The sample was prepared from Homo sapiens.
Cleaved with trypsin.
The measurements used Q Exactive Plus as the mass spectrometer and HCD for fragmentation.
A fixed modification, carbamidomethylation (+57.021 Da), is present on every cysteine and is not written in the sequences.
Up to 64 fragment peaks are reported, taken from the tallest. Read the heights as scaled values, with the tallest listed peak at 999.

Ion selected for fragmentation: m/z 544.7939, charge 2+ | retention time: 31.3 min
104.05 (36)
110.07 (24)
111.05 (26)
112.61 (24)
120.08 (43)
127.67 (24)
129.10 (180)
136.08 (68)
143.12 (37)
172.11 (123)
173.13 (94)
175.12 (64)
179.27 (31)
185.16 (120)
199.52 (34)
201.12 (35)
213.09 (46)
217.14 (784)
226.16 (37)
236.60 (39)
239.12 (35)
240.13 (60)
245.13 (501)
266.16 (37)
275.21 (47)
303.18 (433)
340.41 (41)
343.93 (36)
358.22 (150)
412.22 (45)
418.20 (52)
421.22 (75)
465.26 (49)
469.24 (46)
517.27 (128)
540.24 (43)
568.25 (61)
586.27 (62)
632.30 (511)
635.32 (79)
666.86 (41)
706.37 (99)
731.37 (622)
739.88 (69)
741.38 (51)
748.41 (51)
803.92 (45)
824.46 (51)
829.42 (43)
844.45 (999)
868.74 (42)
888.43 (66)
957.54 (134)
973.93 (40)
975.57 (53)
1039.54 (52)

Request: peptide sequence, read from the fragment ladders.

Neutral precursor mass: 1087.573 Da, from m/z 544.7939 at charge 2+.

y ions read from the C-terminal end; the starting point is water plus a proton (19.018):
y1 175.12: +156.10 = R
y2 303.18: +128.06 = Q
y3 418.20: +115.02 = D
y4 517.27: +99.07 = V
y5 632.30: +115.03 = D
y6 731.37: +99.07 = V
y7 844.45: +113.08 = L/I
y8 957.54: +113.09 = L/I
The gap from the last y ion to the whole peptide (MH+) is 131.04, which corresponds to M

Starting from a proton (1.007), the b series reads from the N-terminus:
b2 245.13: +244.12 = maybe F + P, or L/I + M; order not shown
b3 358.22: +113.09 = L/I

The spectrum matches MLLVDVDQR, whose calculated mass is 1087.570 Da. Caveat: nothing in these steps tells L from I.

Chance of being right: 99%
Marked peaks: M immonium at 104.05, y(1) at 175.12, a(2) at 217.14, b(2) at 245.13, y(2) at 303.18, b(3) at 358.22, y(3) at 418.20, y(4) at 517.27, y(5) at 632.30, y(6) at 731.37, y(7) at 844.45, y(8) at 957.54